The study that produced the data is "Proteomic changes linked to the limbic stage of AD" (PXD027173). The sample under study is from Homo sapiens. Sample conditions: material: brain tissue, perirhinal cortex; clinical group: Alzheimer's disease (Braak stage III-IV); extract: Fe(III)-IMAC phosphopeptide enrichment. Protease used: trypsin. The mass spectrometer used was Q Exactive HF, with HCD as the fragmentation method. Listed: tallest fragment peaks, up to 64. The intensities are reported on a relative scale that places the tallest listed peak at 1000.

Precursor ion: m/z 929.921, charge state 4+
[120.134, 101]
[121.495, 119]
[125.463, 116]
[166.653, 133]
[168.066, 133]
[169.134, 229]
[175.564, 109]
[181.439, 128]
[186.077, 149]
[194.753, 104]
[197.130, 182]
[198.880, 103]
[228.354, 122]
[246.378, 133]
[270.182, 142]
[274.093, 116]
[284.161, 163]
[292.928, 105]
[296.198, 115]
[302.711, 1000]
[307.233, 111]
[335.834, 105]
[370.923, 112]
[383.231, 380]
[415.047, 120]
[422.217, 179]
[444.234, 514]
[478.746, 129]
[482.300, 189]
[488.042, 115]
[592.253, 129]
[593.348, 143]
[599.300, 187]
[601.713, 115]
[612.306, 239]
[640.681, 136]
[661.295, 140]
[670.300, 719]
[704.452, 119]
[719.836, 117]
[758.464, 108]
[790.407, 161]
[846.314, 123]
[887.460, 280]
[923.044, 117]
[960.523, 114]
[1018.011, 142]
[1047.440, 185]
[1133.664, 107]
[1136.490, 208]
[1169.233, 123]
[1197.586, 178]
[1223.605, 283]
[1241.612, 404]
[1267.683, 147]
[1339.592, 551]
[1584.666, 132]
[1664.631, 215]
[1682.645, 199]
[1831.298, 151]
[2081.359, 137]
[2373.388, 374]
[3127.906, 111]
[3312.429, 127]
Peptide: VGLVEDS[+79.9663]PSTAGDGDDSPVVSLTVPSTS[+79.9663]PPSSSGLSR
ID confidence: 0.50
Alternative assignments: anything else, probability 0.50
Measured neutral mass: 3715.655 Da
Fragment matches: 270.182 -> b3+, 284.161 -> int SPV, 296.198 -> int PVV, 383.231 -> int SPVV, 444.234 -> y9++, 478.746 -> y10-H3PO4++, 661.295 -> y13-H2O++, 670.300 -> y13++, 719.836 -> y14++, 790.407 -> y8+, 887.460 -> y9+, 1018.011 -> y20++, 1047.440 -> b10-H2O+, 1136.490 -> b11+, 1241.612 -> y13-H3PO4+, 1339.592 -> y13+, 1584.666 -> b17-H3PO4+, 1664.631 -> b17-H2O+, 1682.645 -> b17+